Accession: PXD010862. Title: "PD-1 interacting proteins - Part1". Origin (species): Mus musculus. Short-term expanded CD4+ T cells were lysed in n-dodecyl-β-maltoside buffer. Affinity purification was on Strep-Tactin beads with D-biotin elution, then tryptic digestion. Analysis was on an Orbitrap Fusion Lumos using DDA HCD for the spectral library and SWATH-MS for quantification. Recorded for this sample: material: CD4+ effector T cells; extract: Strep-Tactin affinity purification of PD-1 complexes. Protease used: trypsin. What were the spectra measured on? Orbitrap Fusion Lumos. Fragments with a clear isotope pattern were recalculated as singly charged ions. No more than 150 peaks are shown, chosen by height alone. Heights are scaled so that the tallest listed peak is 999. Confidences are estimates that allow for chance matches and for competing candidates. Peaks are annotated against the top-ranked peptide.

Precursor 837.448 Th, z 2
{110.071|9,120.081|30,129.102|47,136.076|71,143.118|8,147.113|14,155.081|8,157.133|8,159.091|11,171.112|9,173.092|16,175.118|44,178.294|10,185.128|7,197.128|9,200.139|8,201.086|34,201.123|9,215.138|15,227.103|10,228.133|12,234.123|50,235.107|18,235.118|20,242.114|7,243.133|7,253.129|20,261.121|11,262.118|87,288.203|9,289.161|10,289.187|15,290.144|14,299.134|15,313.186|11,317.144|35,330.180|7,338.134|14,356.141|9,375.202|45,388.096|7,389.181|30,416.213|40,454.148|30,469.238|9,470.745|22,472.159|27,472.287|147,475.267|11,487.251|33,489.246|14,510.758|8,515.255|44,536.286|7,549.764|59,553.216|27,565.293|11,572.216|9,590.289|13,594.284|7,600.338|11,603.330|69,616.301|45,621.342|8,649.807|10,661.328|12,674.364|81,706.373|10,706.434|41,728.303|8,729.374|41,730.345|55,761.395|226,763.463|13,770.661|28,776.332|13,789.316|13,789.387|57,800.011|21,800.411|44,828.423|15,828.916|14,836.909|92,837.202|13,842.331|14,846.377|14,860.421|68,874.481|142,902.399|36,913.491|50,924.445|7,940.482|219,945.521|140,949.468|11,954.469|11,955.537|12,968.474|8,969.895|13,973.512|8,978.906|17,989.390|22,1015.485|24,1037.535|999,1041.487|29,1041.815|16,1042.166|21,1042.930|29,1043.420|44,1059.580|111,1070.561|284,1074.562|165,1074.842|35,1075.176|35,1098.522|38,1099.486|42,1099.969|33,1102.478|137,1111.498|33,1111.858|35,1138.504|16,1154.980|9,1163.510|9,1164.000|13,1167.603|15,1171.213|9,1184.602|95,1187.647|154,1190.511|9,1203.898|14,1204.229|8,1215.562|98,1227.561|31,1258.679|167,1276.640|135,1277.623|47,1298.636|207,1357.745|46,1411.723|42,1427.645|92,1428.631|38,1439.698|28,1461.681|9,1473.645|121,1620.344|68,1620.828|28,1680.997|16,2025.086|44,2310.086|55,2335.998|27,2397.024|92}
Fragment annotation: y7+ 761.40, y12+ 1258.68, y10+ 1074.56, y11+ 1187.65, y4+ 472.29, y8+ 874.48, y9+ 945.52, b12-H2O+ 1184.60, y6+ 674.36, y5+ 603.33, b9+ 913.49, y13+ 1357.75, y1+ 175.12, b8+ 800.41, b7+ 729.37, b4+ 416.21, b3+ 317.14, b5+ 487.25, b3-H2O+ 299.13, b6+ 600.34, b5-H2O+ 469.24
Ranking:
  STQVALEALSAMPTVR, probability 0.99
Modifications: none; Molecular formula: C71H124N20O24S; Theoretical neutral mass: 1672.8818 Da; Share of listed intensity explained: 25%; Source protein: Antigen peptide transporter 1 (Tap1, P21958); Protein's organism: Mus musculus; Precursor neutral mass: 1672.881 Da; Stretches of unproven order: S1-Q3, P13-V15